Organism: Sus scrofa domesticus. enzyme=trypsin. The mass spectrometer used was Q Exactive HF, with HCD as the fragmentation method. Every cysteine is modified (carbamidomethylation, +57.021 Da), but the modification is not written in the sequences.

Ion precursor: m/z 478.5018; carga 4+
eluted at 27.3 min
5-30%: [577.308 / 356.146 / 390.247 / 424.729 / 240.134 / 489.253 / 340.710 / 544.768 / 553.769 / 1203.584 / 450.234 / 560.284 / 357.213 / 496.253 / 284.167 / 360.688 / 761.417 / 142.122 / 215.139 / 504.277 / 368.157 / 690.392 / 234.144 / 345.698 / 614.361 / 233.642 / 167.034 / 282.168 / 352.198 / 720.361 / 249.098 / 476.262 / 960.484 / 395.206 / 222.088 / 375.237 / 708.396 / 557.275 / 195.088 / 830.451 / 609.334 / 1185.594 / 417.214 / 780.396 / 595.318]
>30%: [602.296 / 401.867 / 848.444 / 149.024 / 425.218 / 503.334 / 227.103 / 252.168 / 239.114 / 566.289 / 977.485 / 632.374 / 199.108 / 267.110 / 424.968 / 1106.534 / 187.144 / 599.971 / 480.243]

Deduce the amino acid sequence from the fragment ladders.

From precursor m/z 478.5018 and charge 4+, the neutral mass comes to 1909.978 Da.

y ions in order from the C-terminus, measured from water plus a proton (19.018):
y2 234.144: +215.126 = a mass that would fit K + S
y3 390.247: +156.103 = R
y4 503.334: +113.087 = L/I
y5 632.374: +129.040 = E
y6 761.417: +129.043 = E
y7 848.444: +87.027 = S
y8 977.485: +129.041 = E
y9 1106.534: +129.049 = E
y10 1203.584: +97.050 = P
Remaining mass between the last y ion and MH+: 707.40 = residues left unassigned

Reading the b ions from the N-terminus, with a proton (1.007) as the start:
b2 215.139: +214.132 = a mass that would fit L/I + T
b3 352.198: +137.059 = H
b5 609.334: +257.136 = a mass that would fit A + W, or E + K, or R + T
b6 708.396: +99.062 = V

Combined: <214.132>H<257.136>VPEESEELR<215.126>. These steps give only the mass of each gap. Leu and Ile weigh the same, so both are written L.

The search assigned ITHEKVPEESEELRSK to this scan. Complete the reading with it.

- IT: calculated 214.132, observed 214.132
- EK: calculated 257.138, observed 257.136
- SK: calculated 215.127, observed 215.126
Calculated mass 1909.975 Da; observed 1909.978 Da.

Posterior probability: 0.99
Annotation:
602.30	y10++
401.87	y10+++
848.44	y7
425.22	y14++++ isotope
503.33	y4
227.10	internal PE
252.17	y4++
239.11	internal TH
566.29	y14+++
977.49	y8
632.37	y5
199.11	internal PE-CO
267.11	internal HE
424.97	y14++++
1106.53	y9
187.14	a2
599.97	y15+++
480.24	y8-H2O++
356.15	internal PEE
390.25	y3
424.73	y7++
489.25	y8++
544.77	y9-H2O++
553.77	y9++
1203.58	y10
357.21	internal EKV
496.25	internal THEK
761.42	y6
215.14	b2
368.16	internal THE
690.39	b6-H2O
234.14	y2
345.70	b6-H2O++
614.36	y5-H2O
352.20	b3
249.10	internal HE-H2O
395.21	internal HEK
708.40	b6
609.33	b5
780.40	y13++